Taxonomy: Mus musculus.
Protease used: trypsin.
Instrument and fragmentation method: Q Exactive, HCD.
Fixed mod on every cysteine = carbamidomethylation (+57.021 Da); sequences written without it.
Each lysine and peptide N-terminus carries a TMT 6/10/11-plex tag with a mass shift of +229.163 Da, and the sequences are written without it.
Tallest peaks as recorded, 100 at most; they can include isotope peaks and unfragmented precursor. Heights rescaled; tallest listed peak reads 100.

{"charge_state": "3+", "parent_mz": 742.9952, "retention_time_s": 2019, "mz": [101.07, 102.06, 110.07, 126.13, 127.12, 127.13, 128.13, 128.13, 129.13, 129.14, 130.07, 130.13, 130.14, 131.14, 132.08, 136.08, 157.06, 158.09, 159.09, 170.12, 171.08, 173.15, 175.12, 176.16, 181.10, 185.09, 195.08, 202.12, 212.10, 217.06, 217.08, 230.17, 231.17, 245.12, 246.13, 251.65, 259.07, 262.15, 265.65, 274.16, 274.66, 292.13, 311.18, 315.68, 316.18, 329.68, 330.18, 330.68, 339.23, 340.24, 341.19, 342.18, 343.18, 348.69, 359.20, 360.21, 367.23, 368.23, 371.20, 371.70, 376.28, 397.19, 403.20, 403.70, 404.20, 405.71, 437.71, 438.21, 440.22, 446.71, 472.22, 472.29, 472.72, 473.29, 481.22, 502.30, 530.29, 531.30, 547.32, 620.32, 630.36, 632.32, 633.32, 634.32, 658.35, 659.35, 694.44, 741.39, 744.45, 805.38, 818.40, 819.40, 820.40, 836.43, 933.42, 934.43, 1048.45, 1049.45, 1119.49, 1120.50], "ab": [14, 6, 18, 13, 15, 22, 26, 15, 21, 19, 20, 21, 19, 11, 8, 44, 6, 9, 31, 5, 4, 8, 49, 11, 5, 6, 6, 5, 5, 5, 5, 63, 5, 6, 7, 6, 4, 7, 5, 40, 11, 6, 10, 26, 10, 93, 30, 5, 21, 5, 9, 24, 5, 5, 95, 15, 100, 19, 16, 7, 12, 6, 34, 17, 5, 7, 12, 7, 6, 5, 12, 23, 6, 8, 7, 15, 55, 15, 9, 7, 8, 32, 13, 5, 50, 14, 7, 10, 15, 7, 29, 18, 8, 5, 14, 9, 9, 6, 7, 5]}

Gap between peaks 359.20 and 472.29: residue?
Observed 113.09, residue mass 113.08, matched to leucine or isoleucine (L/I).

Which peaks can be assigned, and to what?
175.12 y1 +R, 262.15 y2 +S, 359.20 y3 +P, 472.29 y4 +I, 632.32 y5 +C, 818.40 y6 +W, 933.42 y7 +D, 1048.45 y8 +D, 1119.49 y9 +A, 367.23 b1 +H, 530.29 b2 +Y, 265.65 b2^2+, 658.35 b3 +Q, 329.68 b3^2+, 805.38 b4 +M[+15.9949], 403.20 b4^2+, 446.71 b5^2+ +S, 158.09 y1-NH3, 245.12 y2-NH3, 341.19 y3-H2O, 342.18 y3-NH3, 741.39 b4-CH4SO, 437.71 b5-H2O^2+, 481.22 b6-H2O^2+, 339.23 a1, 502.30 a2, 630.36 a3, 185.09 internal-PS, 217.08 internal-SE, 292.13 internal-YQ, 101.07 Q immonium, 102.06 E immonium, 110.07 H immonium, 136.08 Y immonium, 159.09 W immonium, 230.17 cleaved tag, 126.13 reporter ion, 127.12 reporter ion, 127.13 reporter ion, 128.13 reporter ion, 128.13 reporter ion, 129.13 reporter ion, 129.14 reporter ion, 130.13 reporter ion, 130.14 reporter ion, 131.14 reporter ion, 231.17 cleaved tag iso1, 330.18 b3^2+ iso1, 330.68 b3^2+ iso2, 340.24 a1 iso1, 343.18 y3-NH3 iso1, 360.21 y3 iso1, 368.23 b1 iso1, 403.70 b4^2+ iso1, 404.20 b4^2+ iso2, 438.21 b5-H2O^2+ iso1, 473.29 y4 iso1, 531.30 b2 iso1, 633.32 y5 iso1, 634.32 y5 iso2, 659.35 b3 iso1, 819.40 y6 iso1, 820.40 y6 iso2, 934.43 y7 iso1, 1049.45 y8 iso1, 1120.50 y9 iso1

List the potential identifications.
HYQM[+15.9949]SSEADDWCIPSR (99%)

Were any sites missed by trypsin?
No missed cleavages.

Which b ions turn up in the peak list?
b1, b2, b3, b4 and b5.

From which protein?
[Pyruvate dehydrogenase (acetyl-transferring)] kinase isozyme 4, mitochondrial (Pdk4, O70571), residues 385 to 400.